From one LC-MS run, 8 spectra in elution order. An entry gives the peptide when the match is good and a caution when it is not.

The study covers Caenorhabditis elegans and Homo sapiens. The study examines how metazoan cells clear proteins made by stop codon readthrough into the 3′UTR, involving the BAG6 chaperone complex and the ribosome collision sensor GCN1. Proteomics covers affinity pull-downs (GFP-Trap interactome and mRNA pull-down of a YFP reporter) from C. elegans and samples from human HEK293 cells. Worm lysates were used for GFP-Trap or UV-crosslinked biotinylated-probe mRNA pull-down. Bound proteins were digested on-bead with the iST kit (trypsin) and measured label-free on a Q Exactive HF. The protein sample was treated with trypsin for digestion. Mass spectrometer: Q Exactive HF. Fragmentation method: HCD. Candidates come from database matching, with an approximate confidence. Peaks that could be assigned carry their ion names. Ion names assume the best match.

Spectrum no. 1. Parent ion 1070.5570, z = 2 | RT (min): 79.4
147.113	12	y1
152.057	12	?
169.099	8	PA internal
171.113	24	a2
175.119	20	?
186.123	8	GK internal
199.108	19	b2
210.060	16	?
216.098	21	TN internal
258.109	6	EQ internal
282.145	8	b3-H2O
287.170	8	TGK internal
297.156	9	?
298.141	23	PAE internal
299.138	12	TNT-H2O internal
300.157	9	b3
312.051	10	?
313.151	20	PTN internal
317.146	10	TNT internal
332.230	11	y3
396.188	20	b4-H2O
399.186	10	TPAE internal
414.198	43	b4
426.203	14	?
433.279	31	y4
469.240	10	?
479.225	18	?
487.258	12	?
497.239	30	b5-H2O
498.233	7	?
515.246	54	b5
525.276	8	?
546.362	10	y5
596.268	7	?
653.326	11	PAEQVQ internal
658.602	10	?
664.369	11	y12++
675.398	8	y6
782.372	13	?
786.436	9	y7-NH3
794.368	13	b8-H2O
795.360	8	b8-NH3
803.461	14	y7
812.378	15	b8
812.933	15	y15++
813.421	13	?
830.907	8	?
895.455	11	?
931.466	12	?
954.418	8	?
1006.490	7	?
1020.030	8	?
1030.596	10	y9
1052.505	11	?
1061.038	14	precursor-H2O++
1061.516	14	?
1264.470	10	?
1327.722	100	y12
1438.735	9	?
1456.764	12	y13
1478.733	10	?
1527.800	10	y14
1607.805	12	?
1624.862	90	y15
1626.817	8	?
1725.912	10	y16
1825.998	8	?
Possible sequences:
1. TPTNTPAEPAEQVQEITGKK with an M+1 precursor	99%
Modified residues: none
Bond coverage: 14 of 19
Neutral mass: 2139.099 Da (M+1 peak)
Order not shown by the fragments: T1-P2, P9-E11, Q12-V13, G18-K19

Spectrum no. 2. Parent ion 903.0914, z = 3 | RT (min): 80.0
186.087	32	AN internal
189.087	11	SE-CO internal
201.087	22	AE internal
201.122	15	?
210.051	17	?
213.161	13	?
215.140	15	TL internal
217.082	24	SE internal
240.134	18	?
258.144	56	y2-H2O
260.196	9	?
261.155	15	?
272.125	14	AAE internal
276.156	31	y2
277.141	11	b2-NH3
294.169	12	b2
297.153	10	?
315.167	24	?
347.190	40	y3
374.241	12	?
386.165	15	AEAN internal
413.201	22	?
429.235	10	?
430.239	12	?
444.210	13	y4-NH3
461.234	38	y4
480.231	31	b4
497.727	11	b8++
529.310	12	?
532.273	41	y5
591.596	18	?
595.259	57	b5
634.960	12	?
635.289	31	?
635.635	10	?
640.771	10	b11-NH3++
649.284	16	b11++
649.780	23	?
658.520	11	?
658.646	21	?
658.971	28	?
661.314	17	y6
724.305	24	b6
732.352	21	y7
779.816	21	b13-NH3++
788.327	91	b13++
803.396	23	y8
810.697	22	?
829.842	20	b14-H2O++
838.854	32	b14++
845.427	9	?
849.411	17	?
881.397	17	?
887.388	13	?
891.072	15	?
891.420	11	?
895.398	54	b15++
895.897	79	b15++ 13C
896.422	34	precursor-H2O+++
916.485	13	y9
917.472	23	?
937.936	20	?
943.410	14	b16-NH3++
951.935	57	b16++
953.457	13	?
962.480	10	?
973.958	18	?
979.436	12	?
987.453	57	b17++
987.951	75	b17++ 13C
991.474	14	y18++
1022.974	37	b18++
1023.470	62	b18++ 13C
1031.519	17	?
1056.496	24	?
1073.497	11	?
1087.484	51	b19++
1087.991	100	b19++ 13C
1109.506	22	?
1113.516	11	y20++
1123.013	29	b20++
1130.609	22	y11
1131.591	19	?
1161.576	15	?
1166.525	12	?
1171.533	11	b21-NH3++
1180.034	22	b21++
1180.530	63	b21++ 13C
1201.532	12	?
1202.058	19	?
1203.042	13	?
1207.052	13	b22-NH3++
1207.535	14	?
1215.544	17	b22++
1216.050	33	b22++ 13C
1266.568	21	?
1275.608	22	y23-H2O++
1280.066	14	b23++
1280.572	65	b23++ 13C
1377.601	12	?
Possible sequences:
1. HRADDENRSSEYDTLLAAEANAEK with an M+2 precursor	99%
Modified residues: none
Bond coverage: 17 of 23
Neutral mass: 2706.252 Da (M+2 peak)
Order not shown by the fragments: H1-R2, A3-D4, N7-R8, S9-E11, Y12-D13

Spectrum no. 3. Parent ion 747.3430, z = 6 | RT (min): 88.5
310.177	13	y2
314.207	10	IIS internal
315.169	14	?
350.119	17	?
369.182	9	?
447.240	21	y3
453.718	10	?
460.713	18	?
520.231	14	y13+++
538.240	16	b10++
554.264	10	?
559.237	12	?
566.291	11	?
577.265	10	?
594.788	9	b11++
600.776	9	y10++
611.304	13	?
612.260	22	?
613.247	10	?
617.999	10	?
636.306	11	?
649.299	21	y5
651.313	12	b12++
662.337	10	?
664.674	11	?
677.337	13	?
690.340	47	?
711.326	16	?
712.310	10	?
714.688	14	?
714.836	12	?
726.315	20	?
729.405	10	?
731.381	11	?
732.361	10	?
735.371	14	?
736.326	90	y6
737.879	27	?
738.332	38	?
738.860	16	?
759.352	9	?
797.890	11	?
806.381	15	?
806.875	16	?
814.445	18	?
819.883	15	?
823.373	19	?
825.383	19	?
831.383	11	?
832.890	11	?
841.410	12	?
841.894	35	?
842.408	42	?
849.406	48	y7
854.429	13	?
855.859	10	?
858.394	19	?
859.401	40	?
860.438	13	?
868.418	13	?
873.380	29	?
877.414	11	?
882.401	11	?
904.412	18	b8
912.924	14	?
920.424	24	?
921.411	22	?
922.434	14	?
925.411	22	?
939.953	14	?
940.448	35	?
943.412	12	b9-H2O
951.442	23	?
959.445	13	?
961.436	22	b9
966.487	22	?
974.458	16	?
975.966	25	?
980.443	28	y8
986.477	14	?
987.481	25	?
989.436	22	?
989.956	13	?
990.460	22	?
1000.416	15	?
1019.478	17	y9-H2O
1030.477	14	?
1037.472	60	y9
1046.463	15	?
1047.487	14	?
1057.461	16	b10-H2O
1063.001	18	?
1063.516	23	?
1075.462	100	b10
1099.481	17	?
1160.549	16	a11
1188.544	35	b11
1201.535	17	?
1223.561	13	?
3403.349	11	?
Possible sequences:
1. TTTVRDDDGNIISQSQTISHGNPHETDTEQYGMISSDHYK with an M+1 precursor	85%
Modified residues: none
Bond coverage: 14 of 39
Neutral mass: 4478.014 Da (M+1 peak)
Order not shown by the fragments: T1-D8, S13-D27, T28-Q30, S36-D37, Y39-K40

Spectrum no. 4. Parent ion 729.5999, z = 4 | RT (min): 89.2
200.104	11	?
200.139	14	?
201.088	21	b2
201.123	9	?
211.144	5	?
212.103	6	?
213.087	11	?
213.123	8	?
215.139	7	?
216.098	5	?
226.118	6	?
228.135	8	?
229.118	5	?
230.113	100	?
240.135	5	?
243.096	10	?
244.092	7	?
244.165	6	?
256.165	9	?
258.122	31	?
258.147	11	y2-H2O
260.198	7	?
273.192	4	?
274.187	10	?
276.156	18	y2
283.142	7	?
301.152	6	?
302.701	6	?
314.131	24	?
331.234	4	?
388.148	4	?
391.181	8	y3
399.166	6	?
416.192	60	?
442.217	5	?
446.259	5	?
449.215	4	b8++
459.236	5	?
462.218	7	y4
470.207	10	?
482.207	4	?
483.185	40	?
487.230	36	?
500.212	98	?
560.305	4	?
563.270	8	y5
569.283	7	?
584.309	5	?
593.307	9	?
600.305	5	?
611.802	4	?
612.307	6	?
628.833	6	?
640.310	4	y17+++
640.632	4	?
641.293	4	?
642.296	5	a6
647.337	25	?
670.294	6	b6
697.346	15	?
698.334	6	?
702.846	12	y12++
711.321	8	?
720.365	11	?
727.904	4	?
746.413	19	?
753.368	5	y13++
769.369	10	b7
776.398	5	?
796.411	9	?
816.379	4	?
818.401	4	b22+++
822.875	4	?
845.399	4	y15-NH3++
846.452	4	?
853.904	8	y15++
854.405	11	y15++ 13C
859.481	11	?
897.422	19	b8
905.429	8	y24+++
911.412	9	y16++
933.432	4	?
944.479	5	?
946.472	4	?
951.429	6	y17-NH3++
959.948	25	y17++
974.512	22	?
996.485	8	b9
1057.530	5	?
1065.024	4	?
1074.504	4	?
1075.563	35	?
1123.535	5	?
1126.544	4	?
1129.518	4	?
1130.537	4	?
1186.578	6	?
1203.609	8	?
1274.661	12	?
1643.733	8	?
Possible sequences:
1. AEFNAHVQVPDSNTPERVC[+57.0215]TVTADEK with an M+1 precursor	99%
Modified residues: carbamidomethylation on C19
Bond coverage: 13 of 25
Neutral mass: 2914.370 Da (M+1 peak)
Order not shown by the fragments: A1-E2, F3-H6, S12-N13, P15-V21, E25-K26

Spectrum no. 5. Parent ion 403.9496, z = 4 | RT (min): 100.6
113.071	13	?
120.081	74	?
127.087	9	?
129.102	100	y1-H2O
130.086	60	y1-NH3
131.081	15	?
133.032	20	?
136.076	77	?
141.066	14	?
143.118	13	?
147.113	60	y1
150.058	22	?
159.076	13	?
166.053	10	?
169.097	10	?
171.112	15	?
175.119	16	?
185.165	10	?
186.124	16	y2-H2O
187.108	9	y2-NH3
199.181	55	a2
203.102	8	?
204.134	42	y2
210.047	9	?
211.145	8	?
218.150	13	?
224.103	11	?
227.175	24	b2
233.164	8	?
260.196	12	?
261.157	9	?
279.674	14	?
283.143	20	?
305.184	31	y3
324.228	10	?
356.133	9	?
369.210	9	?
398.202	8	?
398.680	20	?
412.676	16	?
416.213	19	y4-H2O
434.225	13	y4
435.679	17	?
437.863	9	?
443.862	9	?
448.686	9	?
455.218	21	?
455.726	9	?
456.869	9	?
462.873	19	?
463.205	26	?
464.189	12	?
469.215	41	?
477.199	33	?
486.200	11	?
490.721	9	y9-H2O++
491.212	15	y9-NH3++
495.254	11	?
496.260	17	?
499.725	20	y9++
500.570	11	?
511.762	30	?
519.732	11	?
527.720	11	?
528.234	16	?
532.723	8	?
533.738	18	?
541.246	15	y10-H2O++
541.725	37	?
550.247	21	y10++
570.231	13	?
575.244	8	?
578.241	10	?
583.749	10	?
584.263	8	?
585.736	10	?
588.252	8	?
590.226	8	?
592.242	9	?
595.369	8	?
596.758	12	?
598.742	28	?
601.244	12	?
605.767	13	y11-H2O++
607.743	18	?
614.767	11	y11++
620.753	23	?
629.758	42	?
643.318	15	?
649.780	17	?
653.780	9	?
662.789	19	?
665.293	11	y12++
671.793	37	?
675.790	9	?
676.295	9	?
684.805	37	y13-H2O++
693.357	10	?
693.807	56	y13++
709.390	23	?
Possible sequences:
1. ILGTETGINLEETGK plus a calcium ion in place of two protons (+37.947 Da), site not determined	90%
Neutral mass: 1611.769 Da

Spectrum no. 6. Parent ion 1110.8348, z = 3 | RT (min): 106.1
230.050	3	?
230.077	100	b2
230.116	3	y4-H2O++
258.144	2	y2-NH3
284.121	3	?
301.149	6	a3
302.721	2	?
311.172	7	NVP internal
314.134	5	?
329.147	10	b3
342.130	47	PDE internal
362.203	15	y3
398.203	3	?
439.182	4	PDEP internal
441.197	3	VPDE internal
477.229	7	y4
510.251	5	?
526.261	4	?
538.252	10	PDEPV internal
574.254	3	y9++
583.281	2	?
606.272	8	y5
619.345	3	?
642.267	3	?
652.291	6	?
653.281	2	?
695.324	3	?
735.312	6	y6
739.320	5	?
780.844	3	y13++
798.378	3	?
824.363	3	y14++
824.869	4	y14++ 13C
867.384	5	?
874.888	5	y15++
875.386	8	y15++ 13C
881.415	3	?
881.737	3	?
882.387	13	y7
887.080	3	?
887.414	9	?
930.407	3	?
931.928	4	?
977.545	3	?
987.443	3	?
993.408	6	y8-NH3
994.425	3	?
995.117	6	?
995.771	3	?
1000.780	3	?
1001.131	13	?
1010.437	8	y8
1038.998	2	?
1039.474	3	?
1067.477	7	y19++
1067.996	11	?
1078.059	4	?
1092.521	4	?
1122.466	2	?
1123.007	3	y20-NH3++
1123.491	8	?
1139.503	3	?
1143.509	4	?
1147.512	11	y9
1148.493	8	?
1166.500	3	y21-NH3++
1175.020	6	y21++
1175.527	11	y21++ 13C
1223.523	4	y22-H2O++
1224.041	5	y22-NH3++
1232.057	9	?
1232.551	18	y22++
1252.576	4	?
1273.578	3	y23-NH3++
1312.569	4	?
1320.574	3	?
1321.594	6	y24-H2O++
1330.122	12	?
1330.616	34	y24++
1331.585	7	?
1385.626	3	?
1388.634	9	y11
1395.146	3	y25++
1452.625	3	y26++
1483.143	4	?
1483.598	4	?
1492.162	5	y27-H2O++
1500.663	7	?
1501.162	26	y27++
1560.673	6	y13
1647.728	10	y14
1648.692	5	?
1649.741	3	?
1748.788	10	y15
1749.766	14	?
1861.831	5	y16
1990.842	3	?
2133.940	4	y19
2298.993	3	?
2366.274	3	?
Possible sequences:
1. DNVPDEPVN[+0.9840]SQGSQITSGDLQHQFEEDSQK with an M+1 precursor	45%
2. DNVPDEPVNSQGSQ[+0.9840]ITSGDLQHQFEEDSQK with an M+1 precursor	40%
Neutral mass: 3329.483 Da (M+1 peak)

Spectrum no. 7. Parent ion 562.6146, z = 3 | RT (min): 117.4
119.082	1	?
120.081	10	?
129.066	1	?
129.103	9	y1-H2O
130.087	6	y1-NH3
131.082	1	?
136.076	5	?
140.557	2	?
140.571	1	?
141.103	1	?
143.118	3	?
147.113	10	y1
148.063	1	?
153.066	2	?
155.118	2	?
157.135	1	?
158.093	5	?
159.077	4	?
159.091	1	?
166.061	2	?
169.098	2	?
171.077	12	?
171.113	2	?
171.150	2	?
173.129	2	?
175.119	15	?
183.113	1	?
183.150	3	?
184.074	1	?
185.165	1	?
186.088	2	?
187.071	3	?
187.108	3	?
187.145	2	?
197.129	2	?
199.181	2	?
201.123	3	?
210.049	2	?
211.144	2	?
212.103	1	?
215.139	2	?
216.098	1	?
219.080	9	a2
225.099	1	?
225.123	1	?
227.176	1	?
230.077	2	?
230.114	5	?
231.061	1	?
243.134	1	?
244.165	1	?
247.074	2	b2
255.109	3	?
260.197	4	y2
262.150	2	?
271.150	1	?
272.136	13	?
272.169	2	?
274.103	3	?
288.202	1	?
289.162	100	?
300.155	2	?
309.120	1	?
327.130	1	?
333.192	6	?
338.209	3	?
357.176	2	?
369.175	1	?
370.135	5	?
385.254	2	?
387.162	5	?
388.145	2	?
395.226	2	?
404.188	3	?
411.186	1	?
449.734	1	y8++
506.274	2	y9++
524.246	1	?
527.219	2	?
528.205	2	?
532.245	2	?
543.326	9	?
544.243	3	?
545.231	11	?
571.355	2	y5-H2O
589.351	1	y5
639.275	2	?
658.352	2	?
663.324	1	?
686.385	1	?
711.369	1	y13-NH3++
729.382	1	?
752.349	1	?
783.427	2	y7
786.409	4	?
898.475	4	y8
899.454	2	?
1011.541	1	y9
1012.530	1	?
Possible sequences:
1. DMQGELLDGHSLELK with an M+1 precursor	80%
Neutral mass: 1684.822 Da (M+1 peak)

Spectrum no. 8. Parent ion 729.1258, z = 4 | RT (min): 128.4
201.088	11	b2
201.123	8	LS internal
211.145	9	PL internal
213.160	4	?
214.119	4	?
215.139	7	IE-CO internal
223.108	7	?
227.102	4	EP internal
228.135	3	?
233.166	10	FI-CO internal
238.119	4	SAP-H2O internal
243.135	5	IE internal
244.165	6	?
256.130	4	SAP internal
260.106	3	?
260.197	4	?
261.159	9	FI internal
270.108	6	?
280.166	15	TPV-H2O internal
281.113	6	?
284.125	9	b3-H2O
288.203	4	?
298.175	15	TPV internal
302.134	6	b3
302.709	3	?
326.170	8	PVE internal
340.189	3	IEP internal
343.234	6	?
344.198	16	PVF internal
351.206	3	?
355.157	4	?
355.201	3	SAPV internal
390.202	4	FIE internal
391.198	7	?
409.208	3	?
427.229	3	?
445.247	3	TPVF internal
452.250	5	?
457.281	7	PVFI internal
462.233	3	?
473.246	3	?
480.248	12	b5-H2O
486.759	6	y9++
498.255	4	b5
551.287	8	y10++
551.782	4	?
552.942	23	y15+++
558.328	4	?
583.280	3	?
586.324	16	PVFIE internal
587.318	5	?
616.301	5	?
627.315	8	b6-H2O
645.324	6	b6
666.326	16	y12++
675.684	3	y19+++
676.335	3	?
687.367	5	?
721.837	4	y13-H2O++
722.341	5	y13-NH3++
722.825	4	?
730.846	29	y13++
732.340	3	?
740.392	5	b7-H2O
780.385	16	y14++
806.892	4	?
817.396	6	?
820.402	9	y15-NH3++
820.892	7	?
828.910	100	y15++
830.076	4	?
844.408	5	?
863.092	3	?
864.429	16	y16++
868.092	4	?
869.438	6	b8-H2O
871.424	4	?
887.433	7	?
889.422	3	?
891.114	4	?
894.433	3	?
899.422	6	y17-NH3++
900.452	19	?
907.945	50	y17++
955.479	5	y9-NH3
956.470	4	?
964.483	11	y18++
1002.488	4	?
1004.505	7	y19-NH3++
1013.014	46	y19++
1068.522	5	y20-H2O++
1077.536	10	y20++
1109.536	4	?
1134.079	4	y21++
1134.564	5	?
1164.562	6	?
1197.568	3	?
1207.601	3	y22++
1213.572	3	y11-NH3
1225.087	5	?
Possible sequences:
1. EATPVFIEPLSAPVETEEGGRAHFTAR with an M+2 precursor	99%
Modified residues: none
Bond coverage: 15 of 26
Neutral mass: 2912.474 Da (M+2 peak)
Order not shown by the fragments: E1-A2, P4-V5, T16-E17, G19-R27